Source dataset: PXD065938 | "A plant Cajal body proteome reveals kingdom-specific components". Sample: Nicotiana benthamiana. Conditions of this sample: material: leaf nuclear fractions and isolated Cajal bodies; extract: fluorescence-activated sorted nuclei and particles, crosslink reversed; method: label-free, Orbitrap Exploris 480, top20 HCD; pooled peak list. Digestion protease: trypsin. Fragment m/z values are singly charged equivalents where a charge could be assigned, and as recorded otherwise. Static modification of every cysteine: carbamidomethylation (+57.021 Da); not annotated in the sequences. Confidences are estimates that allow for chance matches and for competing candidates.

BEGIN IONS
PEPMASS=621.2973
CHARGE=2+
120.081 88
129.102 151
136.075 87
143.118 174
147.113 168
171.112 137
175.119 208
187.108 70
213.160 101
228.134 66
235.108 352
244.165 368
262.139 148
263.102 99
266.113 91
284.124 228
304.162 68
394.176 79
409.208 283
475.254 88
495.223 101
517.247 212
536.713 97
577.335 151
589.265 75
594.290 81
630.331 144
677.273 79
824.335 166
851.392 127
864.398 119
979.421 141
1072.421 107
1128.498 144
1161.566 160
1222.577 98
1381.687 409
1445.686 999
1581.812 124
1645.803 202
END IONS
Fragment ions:
ion	m/z
y1+	147.113
y3+	394.176
y4+	495.223
y5+	594.290
y7+	851.392
y10+	1128.498
b2+	171.112
b3+	228.134
y1-H2O+	129.102
a2+	143.118
immonium Y	136.075
Plausible peptides: {"LGGYEQVTSCK": "99%"}
Elemental formula: C52H84N14O19S
Matched intensity: 19%
Cleavages seen: 8 of 10
Precursor neutral mass: 1240.580 Da
Residues whose order the peaks leave open: E5-Q6, S9-C10